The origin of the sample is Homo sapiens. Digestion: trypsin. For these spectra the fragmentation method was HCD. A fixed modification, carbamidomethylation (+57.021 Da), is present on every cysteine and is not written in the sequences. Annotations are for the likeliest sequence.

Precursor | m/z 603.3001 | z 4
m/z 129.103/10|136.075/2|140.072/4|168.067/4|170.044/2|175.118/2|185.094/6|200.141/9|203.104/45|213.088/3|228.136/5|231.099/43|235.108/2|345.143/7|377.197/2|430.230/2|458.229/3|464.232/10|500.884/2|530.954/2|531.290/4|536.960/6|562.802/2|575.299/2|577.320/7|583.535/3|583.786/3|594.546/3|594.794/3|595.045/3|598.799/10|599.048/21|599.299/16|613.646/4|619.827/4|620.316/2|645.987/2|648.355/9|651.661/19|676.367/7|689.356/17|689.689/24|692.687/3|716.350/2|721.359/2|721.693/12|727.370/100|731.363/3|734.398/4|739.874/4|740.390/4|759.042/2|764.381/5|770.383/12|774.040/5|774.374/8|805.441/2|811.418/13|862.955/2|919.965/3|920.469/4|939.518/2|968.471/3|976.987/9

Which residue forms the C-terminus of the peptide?
It is arginine (R).

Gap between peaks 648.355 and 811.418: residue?
The gap comes to 163.063. The residue that fits is tyrosine (Y), residue mass 163.063.

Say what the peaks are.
{"175.118": "y1", "377.197": "y3", "464.232": "y4", "577.320": "y5", "648.355": "y6", "811.418": "y7", "939.518": "y8", "562.802": "y10 2+", "619.827": "y11 2+", "676.367": "y12 2+", "536.960": "y14 3+", "575.299": "y15 3+", "919.965": "y16 2+", "613.646": "y16 3+", "976.987": "y17 2+", "651.661": "y17 3+", "689.356": "y18 3+", "727.370": "y19 3+", "770.383": "y20 3+", "231.099": "b2", "345.143": "b3", "458.229": "b4", "968.471": "y17-NH3 2+", "213.088": "b2-H2O", "203.104": "a2", "598.799": "precursor-H2O 4+", "599.048": "precursor-NH3 4+", "200.141": "int. AK", "228.136": "int. NL", "235.108": "int. YA", "136.075": "imm. Y", "599.299": "precursor-NH3 4+ iso1", "689.689": "y18 3+ iso1", "920.469": "y16 2+ iso1"}

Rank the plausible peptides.
TENLNDDEKLNNAKYAISMAR
Probability: 99%

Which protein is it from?
Plastin-2 (LCP1, P13796), residues 571 to 591.

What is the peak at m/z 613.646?
The ion y16 3+ accounts for m/z 613.646: the last 16 residues (DDEKLNNAKYAISMAR), charge 3+.

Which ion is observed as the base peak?
The m/z 727.370 peak is y19 3+, meaning the last 19 residues (NLNDDEKLNNAKYAISMAR), charge 3+.